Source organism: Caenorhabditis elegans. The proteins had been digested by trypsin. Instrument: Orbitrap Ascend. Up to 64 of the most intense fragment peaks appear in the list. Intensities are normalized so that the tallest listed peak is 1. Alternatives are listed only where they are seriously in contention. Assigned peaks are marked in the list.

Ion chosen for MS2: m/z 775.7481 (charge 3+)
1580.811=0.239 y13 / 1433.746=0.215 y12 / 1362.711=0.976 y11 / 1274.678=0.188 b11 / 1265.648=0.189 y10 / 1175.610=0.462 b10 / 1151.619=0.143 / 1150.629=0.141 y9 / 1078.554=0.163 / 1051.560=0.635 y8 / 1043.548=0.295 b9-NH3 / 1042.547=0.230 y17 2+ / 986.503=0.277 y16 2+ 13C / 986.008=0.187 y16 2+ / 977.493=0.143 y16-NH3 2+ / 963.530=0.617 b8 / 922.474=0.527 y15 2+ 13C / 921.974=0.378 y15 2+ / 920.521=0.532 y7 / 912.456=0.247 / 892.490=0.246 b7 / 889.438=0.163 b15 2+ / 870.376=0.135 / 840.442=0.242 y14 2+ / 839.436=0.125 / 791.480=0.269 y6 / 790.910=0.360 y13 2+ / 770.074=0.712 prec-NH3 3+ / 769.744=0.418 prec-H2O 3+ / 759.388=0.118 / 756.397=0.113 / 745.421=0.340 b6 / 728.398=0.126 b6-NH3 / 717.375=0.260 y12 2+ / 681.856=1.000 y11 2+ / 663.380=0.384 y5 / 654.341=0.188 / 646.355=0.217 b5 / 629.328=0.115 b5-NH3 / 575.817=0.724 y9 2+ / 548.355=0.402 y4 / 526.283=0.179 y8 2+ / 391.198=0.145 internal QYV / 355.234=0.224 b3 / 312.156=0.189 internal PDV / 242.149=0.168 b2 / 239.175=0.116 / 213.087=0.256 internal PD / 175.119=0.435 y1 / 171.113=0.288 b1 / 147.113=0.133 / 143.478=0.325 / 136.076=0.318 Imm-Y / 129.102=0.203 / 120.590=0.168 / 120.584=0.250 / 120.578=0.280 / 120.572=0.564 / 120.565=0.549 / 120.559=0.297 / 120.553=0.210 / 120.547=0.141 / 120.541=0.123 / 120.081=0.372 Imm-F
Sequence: [Acetyl]-KAIQYVFAPDVMEKDFLLR
Reliability: 80%
Could also be: none
Measured neutral mass: 2324.222 Da